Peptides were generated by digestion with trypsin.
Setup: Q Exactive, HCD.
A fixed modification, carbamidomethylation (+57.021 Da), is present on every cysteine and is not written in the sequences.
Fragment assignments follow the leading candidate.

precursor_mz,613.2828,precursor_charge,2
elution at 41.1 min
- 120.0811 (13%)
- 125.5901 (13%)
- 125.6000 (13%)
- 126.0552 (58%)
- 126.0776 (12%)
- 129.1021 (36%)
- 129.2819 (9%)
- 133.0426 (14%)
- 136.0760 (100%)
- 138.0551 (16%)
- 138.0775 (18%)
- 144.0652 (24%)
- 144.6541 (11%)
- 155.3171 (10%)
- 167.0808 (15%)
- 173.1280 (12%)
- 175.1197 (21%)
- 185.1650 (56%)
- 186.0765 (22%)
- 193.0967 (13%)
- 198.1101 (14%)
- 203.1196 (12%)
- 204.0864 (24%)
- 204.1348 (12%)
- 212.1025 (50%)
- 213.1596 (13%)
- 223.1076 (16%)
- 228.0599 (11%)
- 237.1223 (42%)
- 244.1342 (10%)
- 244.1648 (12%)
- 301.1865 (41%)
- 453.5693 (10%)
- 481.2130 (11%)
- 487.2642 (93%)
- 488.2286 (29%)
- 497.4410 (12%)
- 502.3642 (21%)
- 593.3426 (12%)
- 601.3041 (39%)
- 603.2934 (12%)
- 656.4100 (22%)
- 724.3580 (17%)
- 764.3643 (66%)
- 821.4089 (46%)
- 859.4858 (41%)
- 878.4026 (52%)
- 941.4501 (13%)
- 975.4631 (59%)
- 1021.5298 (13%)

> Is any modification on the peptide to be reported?
No, none.

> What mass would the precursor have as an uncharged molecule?
Neutral mass: 1224.551 Da; formula: (m/z − 1.00728) × 2.

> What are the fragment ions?
175.1197 y1 +R, 487.2642 y4 +PQS, 601.3041 y5 +N, 764.3643 y6 +Y, 878.4026 y7 +N, 975.4631 y8 +P, 488.2286 y8++, 223.1076 a2, 136.0760 Imm-Y

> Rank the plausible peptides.
YSPNYNPQSR - 99%

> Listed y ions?
y1, y4, y5, y6, y7 and y8.

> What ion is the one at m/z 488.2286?
The ion y8++ gives the peak at m/z 488.2286; it corresponds to the last 8 residues (PNYNPQSR), charge 2+.

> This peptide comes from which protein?
Ceruloplasmin (CP, P00450, Homo sapiens), residues 491 to 500.

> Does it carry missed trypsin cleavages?
It has none.